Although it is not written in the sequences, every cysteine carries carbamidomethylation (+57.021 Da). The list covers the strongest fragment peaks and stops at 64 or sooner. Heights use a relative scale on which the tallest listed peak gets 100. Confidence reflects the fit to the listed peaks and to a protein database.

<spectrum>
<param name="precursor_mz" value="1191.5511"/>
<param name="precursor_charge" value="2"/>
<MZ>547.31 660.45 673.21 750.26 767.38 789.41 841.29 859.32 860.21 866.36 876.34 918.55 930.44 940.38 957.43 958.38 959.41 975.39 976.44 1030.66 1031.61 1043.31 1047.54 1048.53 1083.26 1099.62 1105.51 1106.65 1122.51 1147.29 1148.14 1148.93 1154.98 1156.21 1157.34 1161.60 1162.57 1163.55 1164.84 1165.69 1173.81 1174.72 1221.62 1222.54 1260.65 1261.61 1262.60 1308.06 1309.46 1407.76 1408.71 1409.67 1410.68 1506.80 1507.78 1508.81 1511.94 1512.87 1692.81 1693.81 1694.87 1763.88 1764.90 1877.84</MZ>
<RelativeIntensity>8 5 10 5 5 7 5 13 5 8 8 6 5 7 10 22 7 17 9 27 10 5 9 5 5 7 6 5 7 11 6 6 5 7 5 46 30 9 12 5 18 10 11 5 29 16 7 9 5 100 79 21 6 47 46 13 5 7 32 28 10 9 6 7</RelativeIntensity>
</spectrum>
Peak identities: 547.31 -> y5, 660.45 -> y6, 789.41 -> y7, 918.55 -> y8, 1047.54 -> y9, 1161.60 -> y10, 1260.65 -> y11, 1407.76 -> y12, 1506.80 -> y13, 1692.81 -> y14, 1763.88 -> y15, 1877.84 -> y16, 1083.26 -> y19^2+, 876.34 -> b8, 975.39 -> b9, 1122.51 -> b10, 1221.62 -> b11, 930.44 -> y16-H2O^2+, 673.21 -> b7-NH3, 859.32 -> b8-NH3, 957.43 -> b9-H2O, 958.38 -> b9-NH3, 1105.51 -> b10-NH3, 860.21 -> b8-NH3 iso1, 959.41 -> b9-NH3 iso1, 976.44 -> b9 iso1, 1048.53 -> y9 iso1, 1106.65 -> b10-NH3 iso1, 1162.57 -> y10 iso1, 1222.54 -> b11 iso1, 1261.61 -> y11 iso1, 1408.71 -> y12 iso1, 1507.78 -> y13 iso1, 1693.81 -> y14 iso1, 1764.90 -> y15 iso1
Top candidate: GCTGENAWVFVNEEEIAETVK - near certain
Error: +1.3 ppm
Intensity explained: 72%
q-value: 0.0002
Neutral mass: 2381.088 Da

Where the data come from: The sample originates from Chlamydomonas reinhardtii. The sample: run type: fraction series; strain: UTEX 2337 (cell wall-less); material: whole cells; extract: nuclear extract (CelLytic PN kit); method: size exclusion fractionation (BioSep-SEC-s4000), Orbitrap Fusion; fraction: 14. The peptides result from digestion with trypsin. Low-resolution MS/MS; allow 0.5 m/z on fragment masses.